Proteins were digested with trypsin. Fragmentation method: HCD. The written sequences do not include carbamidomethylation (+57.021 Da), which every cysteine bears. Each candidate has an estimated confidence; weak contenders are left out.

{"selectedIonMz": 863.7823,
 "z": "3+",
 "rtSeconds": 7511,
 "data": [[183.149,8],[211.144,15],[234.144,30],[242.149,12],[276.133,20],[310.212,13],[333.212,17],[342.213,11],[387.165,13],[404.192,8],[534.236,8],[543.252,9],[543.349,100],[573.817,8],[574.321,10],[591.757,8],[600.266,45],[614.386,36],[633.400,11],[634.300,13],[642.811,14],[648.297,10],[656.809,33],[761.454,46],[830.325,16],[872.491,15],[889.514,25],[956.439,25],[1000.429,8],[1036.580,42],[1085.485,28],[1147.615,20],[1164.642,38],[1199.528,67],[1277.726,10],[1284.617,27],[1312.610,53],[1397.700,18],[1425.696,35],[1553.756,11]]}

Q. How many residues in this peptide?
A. Number of residues: 24.

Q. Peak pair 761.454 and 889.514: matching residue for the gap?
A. The gap is 128.060, which matches glutamine (Q), residue mass 128.059.

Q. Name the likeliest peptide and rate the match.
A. AGAGIARDEDENLIQFQFAPLVSK 99%

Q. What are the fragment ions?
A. 183.149 internal PL-CO, 211.144 internal PL, 234.144 y2, 242.149 internal IQ, 276.133 internal QF, 310.212 internal PLV, 333.212 y3, 404.192 internal QFQ, 534.236 b11-H2O(2+), 543.349 y5, 573.817 y10-H2O(2+), 574.321 y10-H2O(2+) M+1, 591.757 b12-NH3(2+), 600.266 b12(2+), 614.386 y6, 648.297 b13-NH3(2+), 656.809 b13(2+), 761.454 y7, 872.491 y8-NH3, 889.514 y8, 956.439 b10, 1036.580 y9, 1085.485 b11, 1147.615 y10-NH3, 1164.642 y10, 1199.528 b12, 1277.726 y11, 1284.617 a13, 1312.610 b13, 1397.700 a14, 1425.696 b14, 1553.756 b15

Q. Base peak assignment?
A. The peak at m/z 543.349 is y5: the last 5 residues (PLVSK), charge 1+.